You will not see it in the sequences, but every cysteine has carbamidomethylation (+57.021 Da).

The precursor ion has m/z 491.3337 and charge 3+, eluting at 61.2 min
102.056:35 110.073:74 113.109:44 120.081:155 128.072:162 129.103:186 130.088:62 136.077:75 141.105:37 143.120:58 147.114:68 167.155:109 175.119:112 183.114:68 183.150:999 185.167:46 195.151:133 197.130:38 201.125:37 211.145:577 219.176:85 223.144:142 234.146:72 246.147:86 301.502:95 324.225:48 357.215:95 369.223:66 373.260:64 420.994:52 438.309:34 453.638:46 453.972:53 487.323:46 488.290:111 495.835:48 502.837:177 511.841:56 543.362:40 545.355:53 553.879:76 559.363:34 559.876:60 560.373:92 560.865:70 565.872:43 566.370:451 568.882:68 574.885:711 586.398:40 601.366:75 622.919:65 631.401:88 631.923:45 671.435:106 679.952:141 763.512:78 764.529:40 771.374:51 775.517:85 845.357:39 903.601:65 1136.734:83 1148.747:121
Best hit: LPIKVKIIPTPPR
Posterior probability: 0.75
Neutral mass: 1470.979 Da
Annotated peaks: 175.12 -> y1 | 183.15 -> a2 | 211.15 -> b2 | 324.23 -> b3 | 369.22 -> y3 | 438.31 -> internal PIKV | 453.64 -> y12 3+ | 453.97 -> y12 3+ isotope | 565.87 -> y10-H2O 2+ | 566.37 -> y10-NH3 2+ | 574.89 -> y10 2+ | 622.92 -> y11-NH3 2+ | 671.44 -> y12-NH3 2+ | 679.95 -> y12 2+ | 1148.75 -> y10

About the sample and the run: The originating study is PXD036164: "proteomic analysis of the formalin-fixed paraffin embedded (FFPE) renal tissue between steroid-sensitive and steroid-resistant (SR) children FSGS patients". The sample comes from Homo sapiens. Recorded for this sample: material: kidney biopsy, formalin-fixed paraffin-embedded; clinical group: focal segmental glomerulosclerosis (children). Proteins were digested with trypsin. MS/MS on Q Exactive HF, fragmentation by HCD.